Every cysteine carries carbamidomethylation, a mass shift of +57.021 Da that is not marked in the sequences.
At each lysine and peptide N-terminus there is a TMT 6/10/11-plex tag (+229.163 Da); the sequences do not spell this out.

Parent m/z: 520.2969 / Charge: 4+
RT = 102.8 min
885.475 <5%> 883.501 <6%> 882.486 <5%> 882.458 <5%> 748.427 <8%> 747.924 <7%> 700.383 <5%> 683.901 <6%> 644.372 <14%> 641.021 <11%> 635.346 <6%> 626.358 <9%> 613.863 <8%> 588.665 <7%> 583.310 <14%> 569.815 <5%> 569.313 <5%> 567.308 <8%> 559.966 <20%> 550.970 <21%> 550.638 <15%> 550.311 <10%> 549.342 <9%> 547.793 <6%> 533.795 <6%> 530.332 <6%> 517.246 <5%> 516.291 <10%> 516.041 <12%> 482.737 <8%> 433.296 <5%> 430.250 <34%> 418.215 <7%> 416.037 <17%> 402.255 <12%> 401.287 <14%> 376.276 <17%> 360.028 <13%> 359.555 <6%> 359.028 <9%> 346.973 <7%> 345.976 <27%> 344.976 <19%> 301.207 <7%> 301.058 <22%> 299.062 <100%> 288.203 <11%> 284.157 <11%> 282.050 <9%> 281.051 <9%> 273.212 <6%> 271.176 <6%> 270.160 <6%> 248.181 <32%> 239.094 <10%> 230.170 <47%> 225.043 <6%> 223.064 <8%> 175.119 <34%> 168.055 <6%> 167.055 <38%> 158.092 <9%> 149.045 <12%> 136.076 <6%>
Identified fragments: 175.119 (y1 +R); 288.203 (y2 +I); 401.287 (y3 +L); 530.332 (y4 +E); 644.372 (y5 +N); 549.342 (y9^2); 613.863 (y10^2 +E); 550.311 (y13^3 +HER); 301.207 (b1 +A); 430.250 (b2 +E); 567.308 (b3 +H); 284.157 (b3^2); 547.793 (b7^2); 583.310 (b8^2 +A); 559.966 (b12^3); 158.092 (y1-NH3); 271.176 (y2-NH3); 626.358 (y5-H2O); 747.924 (y12-NH3^2); 418.215 (b5-NH3^2); 482.737 (b6-NH3^2); 273.212 (a1); 402.255 (a2); 516.041 (precursor-NH3^4); 230.170 (tag ion); 516.291 (precursor-NH3^4+i); 748.427 (y12-NH3^2+i)
Rank 1: AEHERELALRNELIR (0.99)
Mods: only the fixed ones
Elemental formula: C86[13C]4H153N28[15N]O27
Theoretical neutral mass: 2077.1595 Da
Share of listed intensity explained: 41%
Backbone bonds with an ion: 12 of 14
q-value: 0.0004
Protein's organism: Homo sapiens
Observed mass: 2077.158 Da
Stretches of unproven order: E4-R5, L9-R10

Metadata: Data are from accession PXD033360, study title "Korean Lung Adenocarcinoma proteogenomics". Sampled organism(s): Homo sapiens. The sample: material: lung tissue; clinical group: never-smoker lung adenocarcinoma without EGFR or ALK alteration; extract: tryptic peptides, high-pH reversed-phase fraction, global proteome; fraction: 20. Peptides were generated by digestion with trypsin. Note that the data were acquired on Q Exactive with HCD fragmentation.